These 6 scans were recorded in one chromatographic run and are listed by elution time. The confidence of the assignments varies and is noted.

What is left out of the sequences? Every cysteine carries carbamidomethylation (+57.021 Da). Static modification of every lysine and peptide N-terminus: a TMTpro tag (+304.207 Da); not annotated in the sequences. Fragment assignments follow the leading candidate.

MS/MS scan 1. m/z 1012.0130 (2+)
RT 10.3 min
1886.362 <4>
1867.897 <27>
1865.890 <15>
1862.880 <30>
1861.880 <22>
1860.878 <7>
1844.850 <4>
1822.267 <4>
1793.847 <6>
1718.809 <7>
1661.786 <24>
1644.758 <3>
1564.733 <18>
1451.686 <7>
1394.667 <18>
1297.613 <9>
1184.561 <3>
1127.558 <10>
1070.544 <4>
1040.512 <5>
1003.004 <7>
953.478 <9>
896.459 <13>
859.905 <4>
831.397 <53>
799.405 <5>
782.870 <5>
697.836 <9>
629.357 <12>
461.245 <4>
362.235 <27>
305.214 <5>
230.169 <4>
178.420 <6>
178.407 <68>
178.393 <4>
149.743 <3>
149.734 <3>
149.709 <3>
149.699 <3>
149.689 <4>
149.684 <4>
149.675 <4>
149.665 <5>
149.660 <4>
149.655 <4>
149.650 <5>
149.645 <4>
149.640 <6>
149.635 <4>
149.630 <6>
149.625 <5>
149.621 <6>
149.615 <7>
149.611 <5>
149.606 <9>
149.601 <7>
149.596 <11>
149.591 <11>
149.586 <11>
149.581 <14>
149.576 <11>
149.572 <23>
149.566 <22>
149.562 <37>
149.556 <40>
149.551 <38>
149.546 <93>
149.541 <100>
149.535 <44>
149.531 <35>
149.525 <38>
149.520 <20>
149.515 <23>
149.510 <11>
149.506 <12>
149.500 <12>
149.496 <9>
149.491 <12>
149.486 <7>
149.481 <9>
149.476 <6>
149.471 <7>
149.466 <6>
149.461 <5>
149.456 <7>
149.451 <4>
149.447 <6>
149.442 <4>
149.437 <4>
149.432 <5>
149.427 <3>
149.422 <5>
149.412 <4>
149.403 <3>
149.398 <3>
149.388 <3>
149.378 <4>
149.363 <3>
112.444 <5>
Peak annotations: [(831.397, "y19^2+"), (362.235, "b1"), (1661.786, "y19"), (1564.733, "y18"), (896.459, "y10"), (629.357, "b4"), (1127.558, "b10"), (697.836, "y16^2+"), (953.478, "y11"), (1297.613, "y15"), (1451.686, "y17"), (1003.004, "parent-H2O^2+"), (1040.512, "y12"), (799.405, "y9"), (782.870, "y18^2+"), (305.214, "whole tag"), (1070.544, "b9"), (461.245, "y5"), (1184.561, "y14"), (1644.758, "y19-NH3")]
Match: GPP(ox)GPP(ox)GSSGPP(ox)GPAGATGR
Probability: 0.70
Runners-up: another sequence or form (confidence 0.30)

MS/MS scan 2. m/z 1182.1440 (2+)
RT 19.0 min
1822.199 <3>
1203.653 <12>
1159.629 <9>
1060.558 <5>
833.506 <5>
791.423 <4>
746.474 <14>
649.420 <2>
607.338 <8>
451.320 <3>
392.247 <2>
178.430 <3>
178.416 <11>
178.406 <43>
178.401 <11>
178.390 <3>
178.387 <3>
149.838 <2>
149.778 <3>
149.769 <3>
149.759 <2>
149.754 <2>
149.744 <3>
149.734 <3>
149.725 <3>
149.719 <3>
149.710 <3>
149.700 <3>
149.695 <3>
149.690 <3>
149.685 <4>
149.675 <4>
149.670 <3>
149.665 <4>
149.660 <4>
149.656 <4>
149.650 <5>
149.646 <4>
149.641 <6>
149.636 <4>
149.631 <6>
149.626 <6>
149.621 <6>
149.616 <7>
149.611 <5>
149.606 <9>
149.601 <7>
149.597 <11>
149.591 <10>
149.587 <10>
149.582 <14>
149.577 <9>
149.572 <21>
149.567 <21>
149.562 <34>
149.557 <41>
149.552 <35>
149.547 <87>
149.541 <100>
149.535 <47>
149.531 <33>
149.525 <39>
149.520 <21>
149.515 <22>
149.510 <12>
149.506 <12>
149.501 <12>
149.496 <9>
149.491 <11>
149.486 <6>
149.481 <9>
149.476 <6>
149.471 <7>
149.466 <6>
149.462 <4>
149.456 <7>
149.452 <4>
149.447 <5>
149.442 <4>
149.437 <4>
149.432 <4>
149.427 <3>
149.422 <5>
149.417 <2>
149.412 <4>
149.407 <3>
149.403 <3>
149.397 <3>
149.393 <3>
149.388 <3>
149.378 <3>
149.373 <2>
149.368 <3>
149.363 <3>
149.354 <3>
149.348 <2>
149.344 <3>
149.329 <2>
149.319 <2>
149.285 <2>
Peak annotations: [(746.474, "y4"), (1203.653, "y9"), (1159.629, "b9"), (607.338, "b3"), (1060.558, "b8"), (833.506, "y5"), (791.423, "b5"), (451.320, "y1"), (649.420, "y3"), (392.247, "b1")]
Match: SSQPSPTAVPASDSPPTK as its M+1 isotope
Probability: 0.80
Runners-up: another sequence or form (confidence 0.20)

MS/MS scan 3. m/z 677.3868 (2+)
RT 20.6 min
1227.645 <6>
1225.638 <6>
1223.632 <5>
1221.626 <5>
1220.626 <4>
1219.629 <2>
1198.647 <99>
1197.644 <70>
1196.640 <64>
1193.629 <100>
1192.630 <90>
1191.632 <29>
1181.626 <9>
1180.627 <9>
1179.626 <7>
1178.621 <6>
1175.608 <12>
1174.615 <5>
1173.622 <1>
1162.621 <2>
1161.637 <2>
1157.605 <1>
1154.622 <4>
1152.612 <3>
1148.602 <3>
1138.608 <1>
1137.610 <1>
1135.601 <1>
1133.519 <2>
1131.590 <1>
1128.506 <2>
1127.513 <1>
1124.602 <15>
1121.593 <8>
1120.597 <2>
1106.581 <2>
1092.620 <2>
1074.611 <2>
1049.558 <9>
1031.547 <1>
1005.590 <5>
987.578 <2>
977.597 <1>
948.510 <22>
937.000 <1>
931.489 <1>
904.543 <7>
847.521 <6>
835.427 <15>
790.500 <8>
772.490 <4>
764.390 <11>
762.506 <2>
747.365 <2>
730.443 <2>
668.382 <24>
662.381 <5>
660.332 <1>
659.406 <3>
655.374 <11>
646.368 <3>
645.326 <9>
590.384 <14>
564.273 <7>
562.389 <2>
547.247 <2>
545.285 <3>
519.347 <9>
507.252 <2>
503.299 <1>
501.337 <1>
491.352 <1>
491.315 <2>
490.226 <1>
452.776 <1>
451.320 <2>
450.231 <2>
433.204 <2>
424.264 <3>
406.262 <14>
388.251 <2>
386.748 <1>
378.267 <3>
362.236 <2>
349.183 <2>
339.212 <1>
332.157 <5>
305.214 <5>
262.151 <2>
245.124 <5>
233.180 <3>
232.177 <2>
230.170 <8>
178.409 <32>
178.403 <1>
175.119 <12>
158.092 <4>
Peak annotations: [(668.382, "parent-H2O^2+"), (948.510, "y10"), (835.427, "y9"), (406.262, "b1"), (590.384, "b3"), (175.119, "y1"), (764.390, "y8"), (519.347, "b2"), (790.500, "b5"), (564.273, "y6"), (904.543, "b7"), (847.521, "b6"), (1005.590, "b8"), (245.124, "y2-NH3"), (305.214, "whole tag"), (332.157, "y3-NH3"), (158.092, "y1-NH3"), (772.490, "b5-H2O"), (378.267, "a1"), (659.406, "b4-H2O"), (1074.611, "b9-H2O"), (1161.637, "b10-H2O"), (262.151, "y2"), (547.247, "y6-NH3"), (1092.620, "b9"), (507.252, "y5"), (349.183, "y3"), (562.389, "a3"), (987.578, "b8-H2O"), (433.204, "y4-NH3"), (747.365, "y8-NH3"), (450.231, "y4"), (762.506, "a5"), (931.489, "y10-NH3"), (660.332, "y7-NH3"), (977.597, "a8"), (491.352, "a2"), (490.226, "y5-NH3"), (501.337, "b2-H2O")]
Match: TLASLGGTSSR
Probability: 0.99
Modified residues: only the fixed ones; Share of listed intensity explained: 24%; Bonds covered: 9 of 10; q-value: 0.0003; From protein: Leucine-rich repeat flightless-interacting protein 1 (LRRFIP1, Q32MZ4); Termini: one end was not made by the enzyme; Residues the ladder does not order: S4-L5

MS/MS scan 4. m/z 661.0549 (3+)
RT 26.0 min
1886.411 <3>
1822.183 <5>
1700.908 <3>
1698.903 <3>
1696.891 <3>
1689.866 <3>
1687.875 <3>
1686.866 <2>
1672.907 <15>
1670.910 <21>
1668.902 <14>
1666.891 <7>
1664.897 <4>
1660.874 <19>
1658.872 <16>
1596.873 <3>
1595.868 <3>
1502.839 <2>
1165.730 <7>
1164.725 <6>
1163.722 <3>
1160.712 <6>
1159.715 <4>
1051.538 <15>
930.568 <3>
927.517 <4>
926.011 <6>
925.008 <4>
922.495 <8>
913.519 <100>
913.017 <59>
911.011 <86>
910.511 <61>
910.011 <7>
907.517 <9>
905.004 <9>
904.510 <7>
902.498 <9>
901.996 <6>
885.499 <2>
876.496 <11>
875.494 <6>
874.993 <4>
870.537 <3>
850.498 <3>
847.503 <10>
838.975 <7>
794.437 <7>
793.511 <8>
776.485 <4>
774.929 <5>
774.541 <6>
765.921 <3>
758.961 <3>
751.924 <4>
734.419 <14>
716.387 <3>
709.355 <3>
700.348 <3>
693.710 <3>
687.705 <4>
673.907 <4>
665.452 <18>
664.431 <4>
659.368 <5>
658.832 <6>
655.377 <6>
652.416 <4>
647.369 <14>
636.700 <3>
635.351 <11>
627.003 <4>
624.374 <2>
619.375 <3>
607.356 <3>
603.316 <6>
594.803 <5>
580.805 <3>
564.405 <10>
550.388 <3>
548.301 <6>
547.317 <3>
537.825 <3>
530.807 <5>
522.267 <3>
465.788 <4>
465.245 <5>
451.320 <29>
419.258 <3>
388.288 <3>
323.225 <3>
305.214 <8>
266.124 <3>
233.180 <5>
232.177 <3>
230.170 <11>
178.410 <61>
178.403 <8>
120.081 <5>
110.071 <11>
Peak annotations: [(451.320, "y1"), (734.419, "b4"), (635.351, "b3"), (847.503, "b5"), (907.517, "y6"), (305.214, "whole tag"), (655.377, "parent-NH3^3+"), (465.245, "b1"), (659.368, "b10^2+"), (530.807, "y7-NH3^2+"), (673.907, "y10^2+"), (664.431, "y3"), (522.267, "b2"), (765.921, "b12^2+"), (850.498, "y5"), (607.356, "a3"), (550.388, "y2"), (537.825, "b7^2+"), (758.961, "y12^2+"), (716.387, "b11^2+"), (624.374, "y9^2+")]
Match: CGLVIGR(me)GGENVK
Probability: 0.40
Runners-up: another sequence or form (confidence 0.60)

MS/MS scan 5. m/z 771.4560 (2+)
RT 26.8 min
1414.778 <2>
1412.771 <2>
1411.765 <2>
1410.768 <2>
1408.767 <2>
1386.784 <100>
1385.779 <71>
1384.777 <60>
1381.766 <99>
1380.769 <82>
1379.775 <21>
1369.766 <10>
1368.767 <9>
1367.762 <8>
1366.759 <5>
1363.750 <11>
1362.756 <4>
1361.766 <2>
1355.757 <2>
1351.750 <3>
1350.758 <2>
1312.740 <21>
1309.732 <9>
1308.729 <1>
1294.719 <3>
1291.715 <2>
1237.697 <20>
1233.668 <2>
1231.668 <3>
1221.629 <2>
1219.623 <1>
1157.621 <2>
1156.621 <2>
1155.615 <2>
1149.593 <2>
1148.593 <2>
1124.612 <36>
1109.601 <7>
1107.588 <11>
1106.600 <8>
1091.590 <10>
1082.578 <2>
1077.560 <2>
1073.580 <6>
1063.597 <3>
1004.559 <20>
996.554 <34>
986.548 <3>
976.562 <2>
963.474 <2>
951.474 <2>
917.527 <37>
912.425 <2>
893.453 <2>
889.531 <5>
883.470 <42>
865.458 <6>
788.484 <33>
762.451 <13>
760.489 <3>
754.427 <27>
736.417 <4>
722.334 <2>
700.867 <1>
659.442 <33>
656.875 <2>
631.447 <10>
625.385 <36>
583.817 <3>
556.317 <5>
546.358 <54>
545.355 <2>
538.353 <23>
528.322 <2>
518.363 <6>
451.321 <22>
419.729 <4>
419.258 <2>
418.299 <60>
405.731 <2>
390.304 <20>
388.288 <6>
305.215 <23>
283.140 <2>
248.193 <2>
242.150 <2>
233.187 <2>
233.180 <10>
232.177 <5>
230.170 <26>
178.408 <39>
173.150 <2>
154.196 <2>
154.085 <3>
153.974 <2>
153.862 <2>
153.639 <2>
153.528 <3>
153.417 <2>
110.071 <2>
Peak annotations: [(418.299, "b1"), (546.358, "b2"), (883.470, "y5"), (917.527, "b5"), (625.385, "y3"), (1124.612, "y7"), (996.554, "y6"), (659.442, "b3"), (788.484, "b4"), (754.427, "y4"), (538.353, "y2"), (305.215, "whole tag"), (451.321, "y1"), (390.304, "a1"), (1004.559, "b6"), (762.451, "parent-H2O^2+"), (1107.588, "y7-NH3"), (631.447, "a3"), (1091.590, "b7"), (1106.600, "y7-H2O"), (1073.580, "b7-H2O"), (865.458, "y5-H2O"), (518.363, "a2"), (889.531, "a5"), (736.417, "y4-H2O"), (986.548, "b6-H2O"), (1063.597, "a7"), (760.489, "a4"), (242.150, "internal QI"), (976.562, "a6")]
Match: LQIEESSK
Probability: 0.99
Modified residues: only the fixed ones; Share of listed intensity explained: 45%; Bonds covered: 7 of 7; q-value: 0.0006; From protein: General transcription factor IIF subunit 2 (GTF2F2, P13984); Residues the ladder does not order: none

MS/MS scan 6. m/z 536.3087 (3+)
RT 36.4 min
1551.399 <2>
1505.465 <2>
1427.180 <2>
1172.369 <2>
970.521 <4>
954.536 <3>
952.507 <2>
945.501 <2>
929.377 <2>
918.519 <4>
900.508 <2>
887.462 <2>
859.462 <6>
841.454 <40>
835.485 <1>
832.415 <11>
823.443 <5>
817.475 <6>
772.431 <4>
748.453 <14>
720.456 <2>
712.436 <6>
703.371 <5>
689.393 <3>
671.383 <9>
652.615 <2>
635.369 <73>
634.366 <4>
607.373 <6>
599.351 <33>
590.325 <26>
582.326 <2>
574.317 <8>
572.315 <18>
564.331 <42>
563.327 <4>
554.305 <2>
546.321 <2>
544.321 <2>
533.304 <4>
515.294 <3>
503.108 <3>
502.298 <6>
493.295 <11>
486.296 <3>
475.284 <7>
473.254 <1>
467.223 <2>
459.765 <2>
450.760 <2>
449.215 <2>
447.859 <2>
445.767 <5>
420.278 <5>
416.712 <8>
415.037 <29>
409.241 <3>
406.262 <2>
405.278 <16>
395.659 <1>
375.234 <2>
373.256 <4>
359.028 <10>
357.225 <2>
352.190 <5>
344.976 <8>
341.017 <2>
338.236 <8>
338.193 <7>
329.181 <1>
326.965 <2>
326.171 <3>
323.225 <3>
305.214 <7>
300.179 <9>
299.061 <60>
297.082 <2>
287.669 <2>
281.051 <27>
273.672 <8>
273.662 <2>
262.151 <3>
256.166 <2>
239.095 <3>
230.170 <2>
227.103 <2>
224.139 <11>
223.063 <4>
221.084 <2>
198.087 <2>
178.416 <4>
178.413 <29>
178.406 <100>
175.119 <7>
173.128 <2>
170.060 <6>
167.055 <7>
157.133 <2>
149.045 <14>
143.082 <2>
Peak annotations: [(635.369, "b4"), (564.331, "b3"), (841.454, "y9-H2O"), (590.325, "y6"), (572.315, "y6-H2O"), (748.453, "b5"), (493.295, "b2"), (671.383, "y7-H2O"), (175.119, "y1"), (305.214, "whole tag"), (475.284, "b2-H2O"), (859.462, "y9"), (607.373, "a4"), (817.475, "b6-H2O"), (772.431, "y8"), (918.519, "b7"), (533.304, "y5"), (954.536, "y10-H2O"), (689.393, "y7"), (262.151, "y2"), (515.294, "y5-H2O"), (256.166, "internal AAL"), (406.262, "b1"), (900.508, "b7-H2O"), (375.234, "y3"), (357.225, "y3-H2O"), (720.456, "a5"), (546.321, "b3-H2O"), (329.181, "internal GSAI"), (835.485, "b6")]
Match: TSAALST(-h2o)VGSAISR
Probability: 0.85
Runners-up: another sequence or form (confidence 0.15)
Modified residues: dehydration on T7; Share of listed intensity explained: 37%; Bonds covered: 12 of 13; From protein: Tumor protein D54 (TPD52L2, O43399); Residues the ladder does not order: S10-A11

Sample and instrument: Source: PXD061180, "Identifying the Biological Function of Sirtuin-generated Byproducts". The sample originates from Homo sapiens. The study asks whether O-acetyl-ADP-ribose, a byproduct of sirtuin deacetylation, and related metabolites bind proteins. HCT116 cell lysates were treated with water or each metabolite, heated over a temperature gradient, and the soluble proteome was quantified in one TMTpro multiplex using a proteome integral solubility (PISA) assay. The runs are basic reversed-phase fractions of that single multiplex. Sample details: strain: HCT116; material: cell lysate; extract: soluble fraction after 48-58 °C heat gradient; multiplexed treatments: water control, O-acetyl-ADP-ribose, ADP-ribose, nicotinamide, NAD, AMP (1 mM each). Enzymatic digestion was performed using trypsin. Peptides were fragmented with HCD and the spectra were recorded on Orbitrap Fusion Lumos.